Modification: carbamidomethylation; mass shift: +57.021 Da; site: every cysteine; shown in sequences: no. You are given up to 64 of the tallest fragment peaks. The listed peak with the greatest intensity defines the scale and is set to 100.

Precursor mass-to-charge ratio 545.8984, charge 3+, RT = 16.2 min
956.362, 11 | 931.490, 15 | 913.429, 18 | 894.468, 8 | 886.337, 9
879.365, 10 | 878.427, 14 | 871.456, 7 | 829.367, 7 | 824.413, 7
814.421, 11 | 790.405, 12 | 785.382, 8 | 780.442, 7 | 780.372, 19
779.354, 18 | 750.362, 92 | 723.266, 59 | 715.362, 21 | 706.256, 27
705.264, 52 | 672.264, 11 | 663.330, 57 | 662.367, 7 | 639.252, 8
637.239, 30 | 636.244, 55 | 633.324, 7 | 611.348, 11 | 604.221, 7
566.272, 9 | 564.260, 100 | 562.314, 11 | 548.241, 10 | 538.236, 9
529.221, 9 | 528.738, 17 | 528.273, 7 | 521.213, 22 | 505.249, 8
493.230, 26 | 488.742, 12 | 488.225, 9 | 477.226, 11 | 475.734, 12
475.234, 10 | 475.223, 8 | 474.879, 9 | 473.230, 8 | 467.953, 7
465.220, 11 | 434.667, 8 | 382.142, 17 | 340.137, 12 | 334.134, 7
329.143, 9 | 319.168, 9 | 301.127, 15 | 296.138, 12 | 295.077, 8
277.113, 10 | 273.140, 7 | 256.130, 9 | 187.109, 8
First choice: HYGYN(deam)SYSVSNSEK
Confidence: 0.99
Theoretical neutral mass: 1634.6849 Da
Precursor mass error: -7.0 ppm
Explained intensity: 51%
Backbone bonds with an ion: 8 of 13
Precursor neutral mass: 1634.673 Da
Order not fixed by the main ion series: H1-Y2, G3-Y4, N11-K14
Interpreted peaks: 564.260 [y5], 750.362 [y7], 723.266 [b6], 663.330 [y6], 636.244 [b5], 705.264 [b6-H2O], 706.256 [b6-NH3], 521.213 [b4], 913.429 [y8], 301.127 [b2], 340.137 [b3-H2O], 672.264 [b12-NH3++], 477.226 [y4], 886.337 [b7], 187.109 [internal-SV], 434.667 [b7-H2O++]

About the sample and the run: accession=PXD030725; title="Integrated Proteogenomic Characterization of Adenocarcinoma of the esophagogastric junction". The sample was obtained from Homo sapiens. Proteomic and phosphoproteomic profiling of esophagogastric junction adenocarcinoma tumors and paired normal adjacent tissues from patients. The design supports tumor versus normal adjacent tissue comparisons and comparison of proteomic subtypes among tumors. Recorded for this sample: material: esophagogastric junction tissue. Enzymatic digestion was performed using trypsin. Instrument of acquisition: autoflex.